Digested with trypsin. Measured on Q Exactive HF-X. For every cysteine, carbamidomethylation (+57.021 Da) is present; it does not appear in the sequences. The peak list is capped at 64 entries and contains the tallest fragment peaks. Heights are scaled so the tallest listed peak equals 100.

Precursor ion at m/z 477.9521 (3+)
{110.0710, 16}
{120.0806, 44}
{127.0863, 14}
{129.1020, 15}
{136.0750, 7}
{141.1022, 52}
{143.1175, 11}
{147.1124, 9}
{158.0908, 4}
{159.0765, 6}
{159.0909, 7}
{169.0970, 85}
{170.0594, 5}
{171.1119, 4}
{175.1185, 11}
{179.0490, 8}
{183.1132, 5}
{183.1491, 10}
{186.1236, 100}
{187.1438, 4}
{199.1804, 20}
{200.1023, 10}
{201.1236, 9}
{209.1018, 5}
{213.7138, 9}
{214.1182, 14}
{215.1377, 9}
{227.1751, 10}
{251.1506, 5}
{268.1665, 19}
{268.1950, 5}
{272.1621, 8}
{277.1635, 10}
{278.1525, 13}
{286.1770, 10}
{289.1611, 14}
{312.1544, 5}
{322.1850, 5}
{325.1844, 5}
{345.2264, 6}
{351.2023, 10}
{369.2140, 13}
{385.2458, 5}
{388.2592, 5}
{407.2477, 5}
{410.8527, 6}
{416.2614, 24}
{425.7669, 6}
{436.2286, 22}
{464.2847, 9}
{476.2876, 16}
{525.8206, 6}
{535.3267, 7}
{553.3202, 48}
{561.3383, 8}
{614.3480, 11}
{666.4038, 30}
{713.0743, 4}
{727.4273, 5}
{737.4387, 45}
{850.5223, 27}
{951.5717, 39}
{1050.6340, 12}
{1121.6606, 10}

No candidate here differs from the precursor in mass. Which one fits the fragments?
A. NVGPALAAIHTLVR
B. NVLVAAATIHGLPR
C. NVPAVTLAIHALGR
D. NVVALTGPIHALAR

It is C, NVPAVTLAIHALGR.

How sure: 99%
Labelled peaks: 186.1236 -> a2+, 169.0970 -> PA internal, 141.1022 -> PA-CO internal, 553.3202 -> y5+, 737.4387 -> y7+, 951.5717 -> y9+, 666.4038 -> y6+, 850.5223 -> y8+, 416.2614 -> y4+, 268.1665 -> VPA internal, 476.2876 -> y9++, 110.0710 -> imm(H), 214.1182 -> b2+, 369.2140 -> PAVT internal, 1050.6340 -> y10+, 143.1175 -> AV-CO internal, 175.1185 -> y1+, 286.1770 -> TLA internal, 277.1635 -> y5++, 215.1377 -> TL internal, 201.1236 -> VT internal, 272.1621 -> AVT internal, 561.3383 -> y11++, 425.7669 -> y8++, 345.2264 -> y3+, 525.8206 -> y10++, 385.2458 -> AVTL internal, 322.1850 -> AIH internal, 209.1018 -> HA internal, 183.1132 -> VT-H2O internal, 251.1506 -> IH internal, 158.0908 -> y1-NH3+, 171.1119 -> AV internal, 187.1438 -> TL-CO internal